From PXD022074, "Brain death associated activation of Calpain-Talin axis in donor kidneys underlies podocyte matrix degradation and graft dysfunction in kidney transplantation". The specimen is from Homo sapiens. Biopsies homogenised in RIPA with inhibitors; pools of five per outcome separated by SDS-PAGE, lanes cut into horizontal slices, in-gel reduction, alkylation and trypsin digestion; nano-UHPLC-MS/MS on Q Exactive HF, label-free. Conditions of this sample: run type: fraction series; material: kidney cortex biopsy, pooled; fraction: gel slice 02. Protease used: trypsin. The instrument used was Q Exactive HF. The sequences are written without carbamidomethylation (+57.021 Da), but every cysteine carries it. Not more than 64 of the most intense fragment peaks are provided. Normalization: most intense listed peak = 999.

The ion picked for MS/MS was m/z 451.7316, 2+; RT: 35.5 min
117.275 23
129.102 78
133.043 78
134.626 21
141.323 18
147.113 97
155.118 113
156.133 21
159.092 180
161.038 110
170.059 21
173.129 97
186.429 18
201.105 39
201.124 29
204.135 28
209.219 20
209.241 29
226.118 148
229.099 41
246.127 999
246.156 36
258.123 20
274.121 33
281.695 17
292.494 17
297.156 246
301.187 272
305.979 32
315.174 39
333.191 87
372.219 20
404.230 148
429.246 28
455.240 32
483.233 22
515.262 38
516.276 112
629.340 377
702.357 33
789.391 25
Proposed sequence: CIPQAWK
P(correct): 90%
Calculated mass: 901.4480 Da | Precursor error: +0.7 ppm | Matched intensity: 67% | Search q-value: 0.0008 | From protein: Low-density lipoprotein receptor-related protein 2 (LRP2, P98164) | Location: 3647-3653
Explained peaks:
117.275 23 unknown
129.102 78 y1-H2O
133.043 78 a1
134.626 21 unknown
141.323 18 unknown
147.113 97 y1
155.118 113 unknown
156.133 21 unknown
159.092 180 immonium W
161.038 110 unknown
170.059 21 unknown
173.129 97 unknown
186.429 18 unknown
201.105 39 unknown
201.124 29 unknown
204.135 28 unknown
209.219 20 unknown
209.241 29 unknown
226.118 148 int(PQ)
229.099 41 unknown
246.127 999 a2
246.156 36 unknown
258.123 20 int(AW)
274.121 33 b2
281.695 17 unknown
292.494 17 unknown
297.156 246 int(PQA)
301.187 272 unknown
305.979 32 unknown
315.174 39 y5++
333.191 87 y2
372.219 20 unknown
404.230 148 y3
429.246 28 unknown
455.240 32 unknown
483.233 22 int(PQAW)
515.262 38 y4-NH3
516.276 112 unknown
629.340 377 y5
702.357 33 unknown
789.391 25 unknown